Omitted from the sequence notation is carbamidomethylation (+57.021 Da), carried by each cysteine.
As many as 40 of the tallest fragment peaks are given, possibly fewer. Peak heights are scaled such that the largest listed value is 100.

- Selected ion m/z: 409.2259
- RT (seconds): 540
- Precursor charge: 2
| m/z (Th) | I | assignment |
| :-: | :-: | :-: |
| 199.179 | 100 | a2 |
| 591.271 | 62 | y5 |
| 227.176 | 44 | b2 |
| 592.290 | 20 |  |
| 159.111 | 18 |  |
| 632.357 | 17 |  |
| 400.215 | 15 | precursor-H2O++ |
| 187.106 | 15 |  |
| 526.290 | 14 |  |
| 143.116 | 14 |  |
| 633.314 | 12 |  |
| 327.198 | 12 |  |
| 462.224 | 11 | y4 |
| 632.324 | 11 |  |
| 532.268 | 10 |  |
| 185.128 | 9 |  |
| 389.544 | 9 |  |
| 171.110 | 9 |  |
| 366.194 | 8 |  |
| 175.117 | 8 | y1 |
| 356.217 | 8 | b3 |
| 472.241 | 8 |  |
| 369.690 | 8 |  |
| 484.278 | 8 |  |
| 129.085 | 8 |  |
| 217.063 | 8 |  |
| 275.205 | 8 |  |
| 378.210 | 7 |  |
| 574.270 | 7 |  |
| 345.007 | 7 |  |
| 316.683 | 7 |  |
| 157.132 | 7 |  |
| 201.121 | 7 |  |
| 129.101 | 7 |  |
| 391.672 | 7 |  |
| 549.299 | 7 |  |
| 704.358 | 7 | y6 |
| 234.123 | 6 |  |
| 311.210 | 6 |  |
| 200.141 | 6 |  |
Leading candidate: LIETGER
Certainty: 0.90
Other contenders: none found
Modifications: none
Calculated mass: 816.4341 Da
Mass error: +3.8 ppm
Matched intensity: 45%
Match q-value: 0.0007
Species: Homo sapiens
Precursor neutral mass: 816.437 Da

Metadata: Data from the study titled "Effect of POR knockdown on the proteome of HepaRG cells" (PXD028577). The specimen is from Homo sapiens. Recorded for this sample: strain: HepaRG; material: differentiated HepaRG cells. The peptides come from proteins digested with trypsin. The data come from 6550 iFunnel Q-TOF LC/MS.